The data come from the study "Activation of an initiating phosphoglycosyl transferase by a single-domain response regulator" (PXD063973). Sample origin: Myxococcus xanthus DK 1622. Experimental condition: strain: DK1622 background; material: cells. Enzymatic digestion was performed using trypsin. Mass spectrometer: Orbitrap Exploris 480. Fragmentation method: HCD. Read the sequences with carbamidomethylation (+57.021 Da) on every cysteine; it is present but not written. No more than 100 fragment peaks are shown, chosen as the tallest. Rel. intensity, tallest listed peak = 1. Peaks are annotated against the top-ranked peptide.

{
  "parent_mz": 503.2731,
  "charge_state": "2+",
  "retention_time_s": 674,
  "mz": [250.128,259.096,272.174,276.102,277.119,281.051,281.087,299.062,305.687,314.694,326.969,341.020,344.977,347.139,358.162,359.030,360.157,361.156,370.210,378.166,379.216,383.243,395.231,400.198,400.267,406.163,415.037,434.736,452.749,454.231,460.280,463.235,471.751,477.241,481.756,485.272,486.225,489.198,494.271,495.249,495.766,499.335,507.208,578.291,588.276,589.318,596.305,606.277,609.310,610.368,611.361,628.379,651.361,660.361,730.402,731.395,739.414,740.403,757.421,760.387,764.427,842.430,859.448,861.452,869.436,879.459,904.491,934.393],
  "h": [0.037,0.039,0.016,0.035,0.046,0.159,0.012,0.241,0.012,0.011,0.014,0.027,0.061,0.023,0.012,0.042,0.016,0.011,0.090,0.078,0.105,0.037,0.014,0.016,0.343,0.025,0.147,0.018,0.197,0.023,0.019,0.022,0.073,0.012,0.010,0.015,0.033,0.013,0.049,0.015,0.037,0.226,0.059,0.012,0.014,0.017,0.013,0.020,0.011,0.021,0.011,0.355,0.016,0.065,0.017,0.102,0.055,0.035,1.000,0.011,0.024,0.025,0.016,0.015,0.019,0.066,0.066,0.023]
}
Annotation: 757.421 = y_6 | 628.379 = y_5 | 400.267 = y_3 | 499.335 = y_4 | 452.749 = y_7²⁺ | 379.216 = y_6²⁺ | 370.210 = y_6-H2O²⁺ | 378.166 = b_3 | 904.491 = y_7 | 507.208 = b_4 | 739.414 = y_6-H2O | 494.271 = precursor-H2O²⁺ | 277.119 = int FE | 383.243 = y_3-NH3 | 406.163 = int FEE | 610.368 = y_5-H2O | 606.277 = b_5 | 360.157 = b_3-H2O | 489.198 = b_4-H2O | 358.162 = int EEV | 305.687 = y_5-H2O²⁺ | 314.694 = y_5²⁺
Ranked matches: {"TFEEVPKR": "99%"}
Modified residues: none; Molecular formula: C45H72N12O14; Calculated mass: 1004.5291 Da; Precursor error: +2.5 ppm; Intensity explained: 63%; Cleavages seen: 5 of 7; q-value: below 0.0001; Species: Myxococcus xanthus